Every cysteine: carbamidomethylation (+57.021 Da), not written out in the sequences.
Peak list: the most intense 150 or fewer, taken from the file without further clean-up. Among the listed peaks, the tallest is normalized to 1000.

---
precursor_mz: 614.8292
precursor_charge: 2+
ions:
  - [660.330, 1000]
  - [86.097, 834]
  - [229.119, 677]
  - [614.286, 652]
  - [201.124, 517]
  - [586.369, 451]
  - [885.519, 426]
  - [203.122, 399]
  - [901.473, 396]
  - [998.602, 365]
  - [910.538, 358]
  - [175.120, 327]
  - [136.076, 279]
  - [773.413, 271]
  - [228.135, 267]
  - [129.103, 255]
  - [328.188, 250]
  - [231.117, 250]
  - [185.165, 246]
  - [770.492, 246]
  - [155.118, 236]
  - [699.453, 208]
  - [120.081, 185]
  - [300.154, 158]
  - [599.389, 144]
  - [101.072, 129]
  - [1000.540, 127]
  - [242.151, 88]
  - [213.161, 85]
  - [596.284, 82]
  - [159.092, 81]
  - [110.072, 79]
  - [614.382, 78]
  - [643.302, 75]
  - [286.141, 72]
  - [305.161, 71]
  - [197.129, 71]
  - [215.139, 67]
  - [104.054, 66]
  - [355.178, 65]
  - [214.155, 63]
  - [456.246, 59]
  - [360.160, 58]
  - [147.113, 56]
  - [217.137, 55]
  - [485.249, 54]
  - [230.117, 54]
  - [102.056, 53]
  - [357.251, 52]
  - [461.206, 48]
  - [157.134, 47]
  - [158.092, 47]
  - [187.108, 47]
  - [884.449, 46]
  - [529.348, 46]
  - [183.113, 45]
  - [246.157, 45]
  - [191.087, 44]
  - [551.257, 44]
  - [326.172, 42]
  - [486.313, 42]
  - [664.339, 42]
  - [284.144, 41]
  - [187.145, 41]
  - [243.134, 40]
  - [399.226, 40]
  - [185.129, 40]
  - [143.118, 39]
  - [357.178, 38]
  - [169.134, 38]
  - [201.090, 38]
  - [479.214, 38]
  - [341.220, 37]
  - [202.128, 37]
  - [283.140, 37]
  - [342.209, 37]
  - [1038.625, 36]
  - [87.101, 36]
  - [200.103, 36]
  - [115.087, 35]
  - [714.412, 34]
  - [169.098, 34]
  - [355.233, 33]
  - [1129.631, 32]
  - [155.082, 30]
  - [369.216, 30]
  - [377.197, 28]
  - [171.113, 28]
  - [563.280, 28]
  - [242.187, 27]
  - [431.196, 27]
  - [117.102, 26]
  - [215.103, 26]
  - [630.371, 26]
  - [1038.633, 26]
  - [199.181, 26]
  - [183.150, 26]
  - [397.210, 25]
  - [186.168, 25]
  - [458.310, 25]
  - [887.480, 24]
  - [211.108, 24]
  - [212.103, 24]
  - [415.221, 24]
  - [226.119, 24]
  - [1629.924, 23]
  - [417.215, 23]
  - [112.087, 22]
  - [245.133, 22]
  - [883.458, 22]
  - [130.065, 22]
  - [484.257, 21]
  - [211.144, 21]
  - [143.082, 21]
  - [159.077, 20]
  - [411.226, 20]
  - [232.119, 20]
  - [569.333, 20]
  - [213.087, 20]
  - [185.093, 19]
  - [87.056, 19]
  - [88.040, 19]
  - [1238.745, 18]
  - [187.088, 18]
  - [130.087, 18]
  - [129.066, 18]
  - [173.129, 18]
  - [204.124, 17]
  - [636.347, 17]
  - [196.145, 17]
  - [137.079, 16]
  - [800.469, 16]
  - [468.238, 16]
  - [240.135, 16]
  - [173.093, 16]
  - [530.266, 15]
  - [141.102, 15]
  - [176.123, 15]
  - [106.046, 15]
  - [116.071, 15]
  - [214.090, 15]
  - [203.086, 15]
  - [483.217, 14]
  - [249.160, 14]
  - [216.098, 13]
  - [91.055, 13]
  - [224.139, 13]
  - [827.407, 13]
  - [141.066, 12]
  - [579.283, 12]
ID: DLVQIPWAMR (near certain)
PTMs: none
Chemical formula: C56H89N15O14S
Theoretical neutral mass: 1227.6434 Da
Error: +0.4 ppm
Source protein: GTPase Der (der, A0ABY3ZAF7)
Protein positions: 362-371
Taxon: Streptomyces rimosus
Assignments: y5 at 660.33; imm L/I at 86.10; b2 at 229.12; a2 at 201.12; y7 at 901.47; y1 at 175.12; y6 at 773.41; b3 at 328.19; imm Q at 101.07; y8 at 1000.54; imm W at 159.09; y5-NH3 at 643.30; imm M at 104.05; internal PWA at 355.18; b4 at 456.25; y1-NH3 at 158.09; y7-NH3 at 884.45; internal LVQ at 341.22; a2+i at 202.13; imm L/I+i at 87.10; y3 at 377.20; y4 at 563.28; b2-H2O at 211.11; imm R-NH3 at 112.09; b5 at 569.33; a1 at 88.04; y1+i at 176.12

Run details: Organism(s): Streptomyces rimosus subsp. rimosus. Sample details: material: cells. Digestion of the proteins employed trypsin. Note that the instrument was Q Exactive HF. Charge deconvolution was applied to those fragments whose charge was readable.